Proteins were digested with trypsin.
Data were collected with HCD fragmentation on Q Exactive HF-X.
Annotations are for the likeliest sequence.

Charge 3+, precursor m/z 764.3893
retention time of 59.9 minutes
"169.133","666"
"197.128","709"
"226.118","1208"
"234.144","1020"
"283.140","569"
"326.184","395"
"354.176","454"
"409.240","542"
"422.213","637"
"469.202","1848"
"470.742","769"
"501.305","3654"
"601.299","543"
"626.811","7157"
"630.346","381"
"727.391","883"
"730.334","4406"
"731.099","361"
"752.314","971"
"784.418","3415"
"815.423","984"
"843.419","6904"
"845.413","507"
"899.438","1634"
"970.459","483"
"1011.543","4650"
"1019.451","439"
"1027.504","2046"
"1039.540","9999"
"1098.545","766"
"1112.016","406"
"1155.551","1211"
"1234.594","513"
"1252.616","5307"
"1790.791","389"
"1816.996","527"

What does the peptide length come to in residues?
23 residues long.

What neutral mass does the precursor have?
Evaluating 3 × (m/z − 1.00728) gives 2290.146 Da.

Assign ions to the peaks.
234.14 = y_2 +SK, 501.31 = y_5 +PGL, 630.35 = y_6 +E, 727.39 = y_7 +P, 784.42 = y_8 +G, 899.44 = y_9 +D, 1027.50 = y_11 +GA, 1098.55 = y_12 +A, 1155.55 = y_13 +G, 1252.62 = y_14 +P, 626.81 = y_14 2+, 601.30 = b_5, 730.33 = b_6 +E, 843.42 = b_7 +L, 422.21 = b_7 2+, 470.74 = b_8 2+ +P, 1039.54 = b_9 +V, 1234.59 = y_14-H2O, 815.42 = a_7, 1011.54 = a_9, 169.13 = internal-PV-CO, 197.13 = internal-PV, 226.12 = internal-PGA, 283.14 = internal-PGAG, 354.18 = internal-PGAGA, 469.20 = internal-PGAGAD

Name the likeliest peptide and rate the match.
RESEVELPVPGAGADGPEPGLSK
Posterior probability: 0.99

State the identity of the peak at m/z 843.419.
The signal at m/z 843.419 is annotated b_7: the first 7 residues (RESEVEL), charge 1+.

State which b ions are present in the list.
b5, b6, b7, b8 and b9.

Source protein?
RNA binding protein fox-1 homolog 2 (Rbfox2, Q8BP71), residues 25 to 47.

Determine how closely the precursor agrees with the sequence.
Referenced to the computed m/z of 764.3886, the error is +0.9 ppm.